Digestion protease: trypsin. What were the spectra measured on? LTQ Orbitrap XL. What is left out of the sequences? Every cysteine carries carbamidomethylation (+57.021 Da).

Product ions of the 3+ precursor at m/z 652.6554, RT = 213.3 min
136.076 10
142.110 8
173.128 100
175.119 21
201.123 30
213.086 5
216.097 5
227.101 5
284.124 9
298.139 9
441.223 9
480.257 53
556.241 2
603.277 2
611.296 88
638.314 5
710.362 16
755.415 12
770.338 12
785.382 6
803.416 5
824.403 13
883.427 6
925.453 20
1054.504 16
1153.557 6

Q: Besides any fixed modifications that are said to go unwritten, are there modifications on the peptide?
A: None.

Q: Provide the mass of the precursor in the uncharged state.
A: Using (m/z − 1.00728) × 3, the mass is 1954.944 Da.

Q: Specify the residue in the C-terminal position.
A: It is arginine (R).

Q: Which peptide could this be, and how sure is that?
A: SITGPEAFVETNVMGTFR, very strong, 99%

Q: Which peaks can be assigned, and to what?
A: 173.13 -> a2, 175.12 -> y1, 201.12 -> b2, 216.10 -> internal-TN, 227.10 -> internal-PE, 284.12 -> internal-GPE, 298.14 -> internal-PEA, 480.26 -> y4, 611.30 -> y5, 638.31 -> b7-H2O, 710.36 -> y6, 785.38 -> b8-H2O, 824.40 -> y7, 925.45 -> y8, 1054.50 -> y9, 1153.56 -> y10

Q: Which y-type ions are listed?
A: y1, y4, y5, y6, y7, y8, y9 and y10.

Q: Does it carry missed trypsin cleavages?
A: Count: 0.

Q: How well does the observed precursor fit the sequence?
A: Theoretical m/z 652.6559; mass error -0.8 ppm.